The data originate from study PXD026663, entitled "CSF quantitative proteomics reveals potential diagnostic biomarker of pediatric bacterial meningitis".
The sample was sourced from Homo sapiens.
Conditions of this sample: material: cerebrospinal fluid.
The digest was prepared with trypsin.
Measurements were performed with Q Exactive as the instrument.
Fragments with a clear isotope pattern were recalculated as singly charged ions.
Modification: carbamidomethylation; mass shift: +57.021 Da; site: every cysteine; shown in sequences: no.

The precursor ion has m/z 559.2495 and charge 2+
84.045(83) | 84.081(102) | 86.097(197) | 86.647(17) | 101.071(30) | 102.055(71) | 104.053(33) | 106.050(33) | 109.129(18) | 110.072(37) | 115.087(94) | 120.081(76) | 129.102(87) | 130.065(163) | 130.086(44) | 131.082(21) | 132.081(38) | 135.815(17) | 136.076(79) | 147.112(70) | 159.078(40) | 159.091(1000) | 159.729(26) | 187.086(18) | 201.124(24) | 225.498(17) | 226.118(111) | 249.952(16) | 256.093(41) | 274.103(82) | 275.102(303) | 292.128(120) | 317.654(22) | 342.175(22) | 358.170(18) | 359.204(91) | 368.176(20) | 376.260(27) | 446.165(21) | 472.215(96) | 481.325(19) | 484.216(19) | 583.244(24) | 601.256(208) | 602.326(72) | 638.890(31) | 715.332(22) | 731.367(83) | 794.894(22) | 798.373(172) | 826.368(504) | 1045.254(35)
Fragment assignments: y1 +S (106.050), y2 +W (292.128), b4 (472.215), b5 +E (601.256), b7 +PQ (826.368), b5-H2O (583.244), a1 (102.055), a7 (798.373), int. PQ (226.118), immonium E-H2O (84.045), immonium Q (101.071), immonium W (159.091)
Matches:
* ERADEPQWS (fairly high, 95%)
Formula: C47H68N14O18; Calculated monoisotopic mass: 1116.4836 Da; Cleavages seen: 4 of 8; Protein: Secretogranin-1 (CHGB, P05060); Species: Homo sapiens; Measured neutral mass: 1116.484 Da; Specificity: one end was not made by the enzyme; Order taken from the database: E1-D4, P6-Q7